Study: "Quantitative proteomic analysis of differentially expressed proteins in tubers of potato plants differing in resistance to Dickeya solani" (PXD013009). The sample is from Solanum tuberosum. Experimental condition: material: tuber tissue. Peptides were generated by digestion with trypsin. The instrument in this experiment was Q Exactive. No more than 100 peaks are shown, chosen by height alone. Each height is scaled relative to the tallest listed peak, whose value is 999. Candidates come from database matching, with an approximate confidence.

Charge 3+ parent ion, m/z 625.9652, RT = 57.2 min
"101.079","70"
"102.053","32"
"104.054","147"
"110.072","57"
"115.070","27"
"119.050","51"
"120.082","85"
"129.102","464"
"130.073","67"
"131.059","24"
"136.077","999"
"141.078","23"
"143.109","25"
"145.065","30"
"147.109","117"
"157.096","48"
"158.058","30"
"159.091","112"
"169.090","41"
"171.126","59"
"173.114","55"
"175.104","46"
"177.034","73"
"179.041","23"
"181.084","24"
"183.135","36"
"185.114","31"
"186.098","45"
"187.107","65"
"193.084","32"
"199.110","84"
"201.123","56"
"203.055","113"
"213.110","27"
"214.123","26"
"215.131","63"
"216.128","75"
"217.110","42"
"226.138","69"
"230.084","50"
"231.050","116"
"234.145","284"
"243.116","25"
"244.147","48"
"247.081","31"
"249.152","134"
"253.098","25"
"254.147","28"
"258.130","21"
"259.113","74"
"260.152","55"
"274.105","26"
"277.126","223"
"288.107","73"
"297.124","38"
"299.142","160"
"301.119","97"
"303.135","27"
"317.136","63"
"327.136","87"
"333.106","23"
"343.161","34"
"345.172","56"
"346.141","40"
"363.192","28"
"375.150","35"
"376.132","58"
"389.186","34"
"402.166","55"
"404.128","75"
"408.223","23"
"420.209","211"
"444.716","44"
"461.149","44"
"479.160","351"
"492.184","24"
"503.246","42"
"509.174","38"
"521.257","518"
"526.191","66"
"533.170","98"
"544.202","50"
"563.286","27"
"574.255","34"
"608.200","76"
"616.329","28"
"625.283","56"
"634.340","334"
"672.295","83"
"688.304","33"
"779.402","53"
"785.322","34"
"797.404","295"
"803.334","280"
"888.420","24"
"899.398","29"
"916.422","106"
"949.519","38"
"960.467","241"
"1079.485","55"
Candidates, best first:
#1 MKEGQNDIYYITGESK (confident, 99%)
Modifications: none
Molecular formula: C81H126N20O29S
Precursor error: +0.9 ppm
Explained intensity: 50%
Bond coverage: 10 of 15
Order not shown by the fragments: M1-E3, G4-N6, S15-K16
Fragment assignments:
104.054  Imm-M
129.102  y1-18
136.077  Imm-Y
234.145  y2
243.116  b2-17
274.105  int(GES)
327.136  int(YY)
343.161  int(NDI)
363.192  y3
375.150  int(TGES)
389.186  b3
420.209  y4
503.246  y5-18
521.257  y5
616.329  y6-18
634.340  y6
688.304  b6
779.402  y7-18
785.322  b7-18
797.404  y7
803.334  b7
888.420  a8
899.398  b8-17
916.422  b8
960.467  y8
1079.485  b9